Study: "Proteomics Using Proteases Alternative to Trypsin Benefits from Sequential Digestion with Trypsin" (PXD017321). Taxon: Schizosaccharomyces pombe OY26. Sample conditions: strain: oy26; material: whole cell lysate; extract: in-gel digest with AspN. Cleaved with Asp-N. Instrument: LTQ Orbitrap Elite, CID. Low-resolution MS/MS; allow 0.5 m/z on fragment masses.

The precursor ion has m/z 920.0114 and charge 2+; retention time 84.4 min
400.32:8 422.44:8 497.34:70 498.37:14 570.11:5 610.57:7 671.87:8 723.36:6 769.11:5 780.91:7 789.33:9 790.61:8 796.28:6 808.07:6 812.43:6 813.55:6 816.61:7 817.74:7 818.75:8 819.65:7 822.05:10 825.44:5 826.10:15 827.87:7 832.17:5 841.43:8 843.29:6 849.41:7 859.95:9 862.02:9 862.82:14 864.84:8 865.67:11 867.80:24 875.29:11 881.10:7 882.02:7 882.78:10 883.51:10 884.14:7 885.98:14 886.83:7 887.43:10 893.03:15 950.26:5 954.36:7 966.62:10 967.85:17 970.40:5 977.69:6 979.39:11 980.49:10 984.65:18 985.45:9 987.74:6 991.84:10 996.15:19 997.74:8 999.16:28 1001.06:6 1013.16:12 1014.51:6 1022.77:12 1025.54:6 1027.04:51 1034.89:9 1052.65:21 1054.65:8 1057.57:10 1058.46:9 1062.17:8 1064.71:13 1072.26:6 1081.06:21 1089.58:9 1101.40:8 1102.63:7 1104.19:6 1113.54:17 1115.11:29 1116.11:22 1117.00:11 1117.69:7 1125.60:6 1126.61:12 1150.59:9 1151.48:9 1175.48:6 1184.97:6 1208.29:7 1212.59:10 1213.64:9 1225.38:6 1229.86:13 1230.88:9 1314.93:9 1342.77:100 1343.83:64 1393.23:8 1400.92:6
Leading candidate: DILRKSGC[Carbamidomethyl]SVILPPING
Match confidence: secure
Other contenders: none close
Precursor error: -0.1 ppm; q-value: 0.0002; Protein match: Vigilin 1 (vgl1, O59810); Residues: 441-457; Observed mass: 1838.008 Da; Order not shown by the fragments: I2-R4, G7-V10, P14-G17
Fragment matches: 400.32 = y4; 497.34 = y5; 498.37 = b4; 723.36 = y7; 862.82 = y16++; 1052.65 = y10-NH3; 1126.61 = y11; 1213.64 = y12; 1229.86 = b11; 1230.88 = b11 M+1; 1342.77 = b12; 1343.83 = b12 M+1